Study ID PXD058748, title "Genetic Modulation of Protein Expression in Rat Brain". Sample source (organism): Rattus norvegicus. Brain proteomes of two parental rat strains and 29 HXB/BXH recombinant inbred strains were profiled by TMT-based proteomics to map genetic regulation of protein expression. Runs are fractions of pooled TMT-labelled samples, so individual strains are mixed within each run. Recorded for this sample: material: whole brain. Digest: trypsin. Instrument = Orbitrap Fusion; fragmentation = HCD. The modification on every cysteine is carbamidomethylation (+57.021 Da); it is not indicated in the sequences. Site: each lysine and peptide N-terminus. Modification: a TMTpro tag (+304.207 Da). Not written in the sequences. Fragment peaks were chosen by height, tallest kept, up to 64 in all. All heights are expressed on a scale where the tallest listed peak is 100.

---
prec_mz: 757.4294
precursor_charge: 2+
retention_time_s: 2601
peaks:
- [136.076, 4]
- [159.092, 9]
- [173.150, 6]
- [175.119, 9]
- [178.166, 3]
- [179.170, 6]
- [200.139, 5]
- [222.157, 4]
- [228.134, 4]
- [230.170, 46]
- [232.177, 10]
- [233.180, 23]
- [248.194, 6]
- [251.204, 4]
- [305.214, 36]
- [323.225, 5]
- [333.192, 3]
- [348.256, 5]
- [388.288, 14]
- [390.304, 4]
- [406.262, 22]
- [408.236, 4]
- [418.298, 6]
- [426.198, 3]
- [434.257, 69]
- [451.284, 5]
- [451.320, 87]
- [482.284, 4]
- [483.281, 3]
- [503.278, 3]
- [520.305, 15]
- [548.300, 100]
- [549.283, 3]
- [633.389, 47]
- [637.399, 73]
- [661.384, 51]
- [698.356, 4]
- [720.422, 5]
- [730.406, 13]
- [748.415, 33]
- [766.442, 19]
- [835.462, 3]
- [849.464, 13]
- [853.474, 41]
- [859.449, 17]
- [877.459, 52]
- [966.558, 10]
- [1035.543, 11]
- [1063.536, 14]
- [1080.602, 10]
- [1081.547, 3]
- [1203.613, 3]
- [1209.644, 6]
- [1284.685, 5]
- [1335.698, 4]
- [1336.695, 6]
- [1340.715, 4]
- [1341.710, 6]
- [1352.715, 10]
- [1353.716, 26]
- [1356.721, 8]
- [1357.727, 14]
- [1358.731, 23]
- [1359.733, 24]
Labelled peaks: {"451.32": "y1 +K", "637.40": "y2 +W", "766.44": "y3 +E", "853.47": "y4 +S", "966.56": "y5 +I", "1080.60": "y6 +N", "434.26": "b1 +E", "548.30": "b2 +N", "661.38": "b3 +I", "748.42": "b4 +S", "877.46": "b5 +E", "1063.54": "b6 +W", "835.46": "y4-H2O", "730.41": "b4-H2O", "859.45": "b5-H2O", "406.26": "a1", "520.31": "a2", "633.39": "a3", "720.42": "a4", "849.46": "a5", "1035.54": "a6", "200.14": "internal NI-CO", "228.13": "internal NI", "159.09": "Imm-W", "305.21": "tag ion"}
ID: ENISEWK 98%
Mods: only the fixed ones
Chemical formula: C56[13C]14H110N12[15N]4O20
Precursor error: +0.6 ppm